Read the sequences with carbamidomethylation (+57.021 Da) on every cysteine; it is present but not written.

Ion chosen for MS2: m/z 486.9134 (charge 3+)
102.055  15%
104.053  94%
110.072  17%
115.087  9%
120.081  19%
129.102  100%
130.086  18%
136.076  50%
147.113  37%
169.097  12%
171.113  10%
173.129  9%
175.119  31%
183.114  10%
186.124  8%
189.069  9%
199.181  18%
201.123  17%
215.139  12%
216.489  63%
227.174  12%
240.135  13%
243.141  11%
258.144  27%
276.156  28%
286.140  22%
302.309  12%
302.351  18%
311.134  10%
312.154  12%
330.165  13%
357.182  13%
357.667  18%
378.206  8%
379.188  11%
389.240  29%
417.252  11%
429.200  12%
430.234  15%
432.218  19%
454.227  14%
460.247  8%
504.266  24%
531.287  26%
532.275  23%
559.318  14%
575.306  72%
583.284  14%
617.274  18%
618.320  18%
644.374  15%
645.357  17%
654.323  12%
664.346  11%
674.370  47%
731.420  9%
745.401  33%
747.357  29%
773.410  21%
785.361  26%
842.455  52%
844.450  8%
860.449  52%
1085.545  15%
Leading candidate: MGGKNEPAVADIEK
Reliability: near certain, 99%
Elemental formula: C61H103N17O22S; Theoretical neutral mass: 1457.7184 Da; Mass error: -0.0 ppm; Intensity explained: 51%; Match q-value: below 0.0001
Ion assignments: {"102.055": "imm(E)", "104.053": "imm(M)", "129.102": "y1-H2O+", "130.086": "y1-NH3+", "147.113": "y1+", "189.069": "b2+", "258.144": "y2-H2O+", "276.156": "y2+", "286.140": "internal VAD", "357.667": "b7++", "389.240": "y3+", "429.200": "internal ADIE", "454.227": "internal PAVAD", "504.266": "y4+", "575.306": "y5+", "583.284": "b12-H2O++", "617.274": "b6+", "664.346": "y13++", "674.370": "y6+", "745.401": "y7+", "785.361": "b8+", "842.455": "y8+", "1085.545": "y10+"}
Likely interfering peptide: ILESNLER (2+, m/z 487.27): y1+ 175.119, b2+ 227.174, y4+ 531.287, y5+ 618.320, y6+ 747.357, y7+ 860.449

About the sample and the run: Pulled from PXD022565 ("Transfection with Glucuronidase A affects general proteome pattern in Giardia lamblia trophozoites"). Species of origin: Giardia duodenalis assemblage B. Sample conditions: strain: WBC6; material: trophozoites; genotype: wild type (untransfected); medium: modified TYI-S-33. Proteolytic enzyme: trypsin. For these measurements the instrument was Q Exactive HF and fragmentation was done by HCD.